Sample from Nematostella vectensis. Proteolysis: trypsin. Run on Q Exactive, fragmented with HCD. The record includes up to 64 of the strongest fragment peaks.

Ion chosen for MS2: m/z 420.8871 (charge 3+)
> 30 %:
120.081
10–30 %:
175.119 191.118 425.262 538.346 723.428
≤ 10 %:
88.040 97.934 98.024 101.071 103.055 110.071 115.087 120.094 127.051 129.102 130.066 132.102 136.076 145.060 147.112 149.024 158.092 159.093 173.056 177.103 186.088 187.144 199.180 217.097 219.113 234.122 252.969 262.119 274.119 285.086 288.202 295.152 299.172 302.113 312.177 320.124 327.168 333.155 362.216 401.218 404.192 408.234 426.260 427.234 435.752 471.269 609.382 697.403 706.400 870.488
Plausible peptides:
* DGFAFNAIIHR | 0.99
Modified residues: none
Elemental formula: C58H85N17O15
Theoretical neutral mass: 1259.6411 Da
Precursor mass error: -1.3 ppm
Intensity explained: 79%
Bond coverage: 9 of 10
Protein's organism: Nematostella vectensis
Measured neutral mass: 1259.639 Da
Order not shown by the fragments: D1-G2
Assignments: a1 (88.04), immonium H (110.07), immonium F (120.08), a2 (145.06), y1-NH3 (158.09), b2 (173.06), y1 (175.12), internal-NA (186.09), internal-FA-CO (191.12), internal-FA (219.11), internal-FN-CO (234.12), internal-FN (262.12), y2-NH3 (295.15), internal-NAI (299.17), b3-H2O (302.11), y2 (312.18), b3 (320.12), internal-AFN (333.16), y6²⁺ (362.22), internal-AFNA (404.19), y3-NH3 (408.23), y3 (425.26), y7-NH3²⁺ (427.23), y7²⁺ (435.75), y8²⁺ (471.27), y4 (538.35), y5 (609.38), y6-NH3 (706.40), y6 (723.43), y7 (870.49)